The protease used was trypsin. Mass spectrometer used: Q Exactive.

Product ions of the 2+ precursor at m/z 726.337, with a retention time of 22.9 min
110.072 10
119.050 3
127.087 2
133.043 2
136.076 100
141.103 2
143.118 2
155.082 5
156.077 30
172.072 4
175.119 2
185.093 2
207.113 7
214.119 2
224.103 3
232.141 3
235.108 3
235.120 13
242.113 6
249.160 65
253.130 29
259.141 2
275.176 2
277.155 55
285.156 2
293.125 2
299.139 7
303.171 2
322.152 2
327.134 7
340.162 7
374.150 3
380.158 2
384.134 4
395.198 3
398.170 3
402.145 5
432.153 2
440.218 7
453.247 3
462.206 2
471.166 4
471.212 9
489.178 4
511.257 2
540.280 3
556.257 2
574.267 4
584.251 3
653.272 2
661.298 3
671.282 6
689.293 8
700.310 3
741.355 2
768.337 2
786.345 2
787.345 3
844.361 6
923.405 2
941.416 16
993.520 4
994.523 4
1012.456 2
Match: LYYAPGSC[+57.0215]SLSPH
Match confidence: confident, 99%
Also possible: -
Bond coverage: 11 of 12
Neutral mass: 1450.659 Da
Peptide ends: one end was not made by the enzyme
Annotated peaks: 110.072 -> imm. H, 127.087 -> int(PG-CO), 133.043 -> imm. C(cam), 136.076 -> imm. Y, 155.082 -> int(PG), 156.077 -> y1, 185.093 -> int(SP), 207.113 -> int(YA-CO), 224.103 -> int(PGS-H2O), 235.108 -> int(YA), 235.120 -> y2-H2O, 242.113 -> int(PGS), 249.160 -> a2, 253.130 -> y2, 277.155 -> b2, 299.139 -> int(YY-CO), 322.152 -> y3-H2O, 327.134 -> int(YY), 340.162 -> y3, 398.170 -> int(YYA), 402.145 -> int(PGSC[+57.0215]), 440.218 -> b3, 453.247 -> y4, 462.206 -> y9-H2O^2, 471.212 -> y9^2, 489.178 -> int(PGSC[+57.0215]S), 511.257 -> b4, 540.280 -> y5, 700.310 -> y6, 787.345 -> y7, 844.361 -> y8, 923.405 -> y9-H2O, 941.416 -> y9, 1012.456 -> y10